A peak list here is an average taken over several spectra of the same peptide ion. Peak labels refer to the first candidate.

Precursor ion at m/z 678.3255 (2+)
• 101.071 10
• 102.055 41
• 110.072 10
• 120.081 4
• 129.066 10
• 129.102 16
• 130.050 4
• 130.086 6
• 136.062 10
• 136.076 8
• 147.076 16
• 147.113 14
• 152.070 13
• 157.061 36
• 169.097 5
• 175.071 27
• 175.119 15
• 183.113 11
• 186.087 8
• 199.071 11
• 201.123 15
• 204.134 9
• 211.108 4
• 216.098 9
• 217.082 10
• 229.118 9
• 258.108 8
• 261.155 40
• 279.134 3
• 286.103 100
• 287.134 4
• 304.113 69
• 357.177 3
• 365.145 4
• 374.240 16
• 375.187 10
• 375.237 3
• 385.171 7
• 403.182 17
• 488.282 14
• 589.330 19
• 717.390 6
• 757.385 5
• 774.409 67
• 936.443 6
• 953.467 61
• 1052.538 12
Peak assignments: 101.071 -> immonium Q, 102.055 -> immonium E, 129.102 -> y1-H2O, 130.086 -> y1-NH3, 136.076 -> immonium Y, 147.076 -> a2, 147.113 -> y1, 157.061 -> b2-H2O, 175.071 -> b2, 186.087 -> GQ internal, 199.071 -> SE-H2O internal, 201.123 -> EV-CO internal, 204.134 -> y2, 211.108 -> EV-H2O internal, 216.098 -> TN internal, 217.082 -> SE internal, 229.118 -> EV internal, 261.155 -> y3, 279.134 -> VY[+15.9949] internal, 286.103 -> b3-H2O, 287.134 -> GQT internal, 304.113 -> b3, 365.145 -> Y[+15.9949]GQ internal, 374.240 -> y4, 375.187 -> a4, 375.237 -> y4 M+1, 385.171 -> b4-H2O, 403.182 -> b4, 488.282 -> y5, 589.330 -> y6, 717.390 -> y7, 757.385 -> y8-NH3, 774.409 -> y8, 936.443 -> y9-NH3, 953.467 -> y9, 1052.538 -> y10
First choice: SSEVY[+15.9949]GQTNIGGK, near certain, 99%
Mods: oxidation on Y5; Molecular formula: C56H90N16O23; Backbone bonds with an ion: 11 of 12

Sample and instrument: Sample from Escherichia coli. Precursor fragmentation: HCD.